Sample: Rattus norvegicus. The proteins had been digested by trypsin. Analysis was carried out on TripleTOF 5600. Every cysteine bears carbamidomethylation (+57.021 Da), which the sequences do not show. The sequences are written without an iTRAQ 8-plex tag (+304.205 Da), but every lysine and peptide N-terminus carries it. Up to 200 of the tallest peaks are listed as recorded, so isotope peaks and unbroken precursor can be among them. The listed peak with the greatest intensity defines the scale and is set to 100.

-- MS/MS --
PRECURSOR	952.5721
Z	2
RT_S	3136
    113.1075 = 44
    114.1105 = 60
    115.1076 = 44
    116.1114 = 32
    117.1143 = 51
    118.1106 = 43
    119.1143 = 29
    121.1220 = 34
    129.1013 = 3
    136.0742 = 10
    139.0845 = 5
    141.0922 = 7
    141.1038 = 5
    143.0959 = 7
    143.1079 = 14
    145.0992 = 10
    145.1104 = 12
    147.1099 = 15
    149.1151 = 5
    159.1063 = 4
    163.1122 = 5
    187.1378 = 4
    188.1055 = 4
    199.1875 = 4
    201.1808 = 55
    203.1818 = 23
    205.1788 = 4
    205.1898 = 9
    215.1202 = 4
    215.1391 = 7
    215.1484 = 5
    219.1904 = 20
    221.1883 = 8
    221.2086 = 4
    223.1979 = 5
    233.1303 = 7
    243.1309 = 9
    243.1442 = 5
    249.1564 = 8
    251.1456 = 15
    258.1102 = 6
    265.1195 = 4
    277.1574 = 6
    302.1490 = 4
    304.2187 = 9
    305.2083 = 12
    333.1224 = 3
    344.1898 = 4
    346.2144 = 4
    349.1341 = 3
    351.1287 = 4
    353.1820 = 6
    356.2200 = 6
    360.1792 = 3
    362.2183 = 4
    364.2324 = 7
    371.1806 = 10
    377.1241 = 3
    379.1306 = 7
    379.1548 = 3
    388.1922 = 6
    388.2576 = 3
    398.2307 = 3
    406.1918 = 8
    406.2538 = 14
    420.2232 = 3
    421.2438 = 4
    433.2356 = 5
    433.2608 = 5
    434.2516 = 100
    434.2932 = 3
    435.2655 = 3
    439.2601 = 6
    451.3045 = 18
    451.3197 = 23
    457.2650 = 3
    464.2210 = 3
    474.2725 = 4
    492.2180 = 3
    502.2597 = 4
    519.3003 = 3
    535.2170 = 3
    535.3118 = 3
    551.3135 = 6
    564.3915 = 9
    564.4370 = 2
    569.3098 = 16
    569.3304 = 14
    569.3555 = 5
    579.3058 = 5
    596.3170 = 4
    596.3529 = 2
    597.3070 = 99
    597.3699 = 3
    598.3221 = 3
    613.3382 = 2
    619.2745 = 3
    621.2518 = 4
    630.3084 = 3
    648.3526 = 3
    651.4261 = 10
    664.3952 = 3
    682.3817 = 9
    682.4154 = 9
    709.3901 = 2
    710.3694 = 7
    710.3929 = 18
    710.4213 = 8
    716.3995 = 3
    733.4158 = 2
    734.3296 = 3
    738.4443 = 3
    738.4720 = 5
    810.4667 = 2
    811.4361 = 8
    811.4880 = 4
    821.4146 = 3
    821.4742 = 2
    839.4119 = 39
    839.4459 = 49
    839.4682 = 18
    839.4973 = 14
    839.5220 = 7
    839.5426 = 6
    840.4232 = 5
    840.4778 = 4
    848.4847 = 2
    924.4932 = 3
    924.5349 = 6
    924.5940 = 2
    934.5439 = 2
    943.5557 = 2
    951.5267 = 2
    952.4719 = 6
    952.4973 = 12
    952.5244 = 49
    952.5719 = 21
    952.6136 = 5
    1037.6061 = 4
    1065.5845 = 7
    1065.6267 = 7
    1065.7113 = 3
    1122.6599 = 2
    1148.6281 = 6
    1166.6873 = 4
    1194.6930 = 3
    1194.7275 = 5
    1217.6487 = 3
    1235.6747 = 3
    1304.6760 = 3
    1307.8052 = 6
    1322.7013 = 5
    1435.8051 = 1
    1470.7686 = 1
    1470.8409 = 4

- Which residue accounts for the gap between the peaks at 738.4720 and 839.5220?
  The match is threonine (T): gap 101.0500, residue mass 101.0477.

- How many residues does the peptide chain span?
  Number of residues: 11.

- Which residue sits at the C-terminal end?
  The residue is lysine (K).

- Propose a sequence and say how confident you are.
  EYIEIITSSIK
Probability: 99%

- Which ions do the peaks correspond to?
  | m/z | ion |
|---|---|
| 451.3197 | y_1 |
| 564.3915 | y_2 |
| 651.4261 | y_3 |
| 738.4720 | y_4 |
| 839.5220 | y_5 |
| 1194.7275 | y_8 |
| 1307.8052 | y_9 |
| 434.2516 | b_1 |
| 597.3070 | b_2 |
| 710.3929 | b_3 |
| 839.4459 | b_4 |
| 1065.6267 | b_6 |
| 434.2932 | y_1-17 |
| 579.3058 | b_2-18 |
| 1148.6281 | b_7-18 |
| 1235.6747 | b_8-18 |
| 1322.7013 | b_9-18 |
| 1435.8051 | b_10-18 |
| 406.2538 | a_1 |
| 569.3304 | a_2 |
| 682.4154 | a_3 |
| 943.5557 | precursor-18^2+ |
| 356.2200 | internal IEI |
| 457.2650 | internal EIIT |
| 136.0742 | Y immonium |
| 113.1075 | tag reporter |
| 114.1105 | tag reporter |
| 115.1076 | tag reporter |
| 116.1114 | tag reporter |
| 117.1143 | tag reporter |
| 118.1106 | tag reporter |
| 119.1143 | tag reporter |
| 121.1220 | tag reporter |

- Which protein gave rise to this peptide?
  Protein BRICK1 (Brk1, A6IBT1), residues 20 to 30.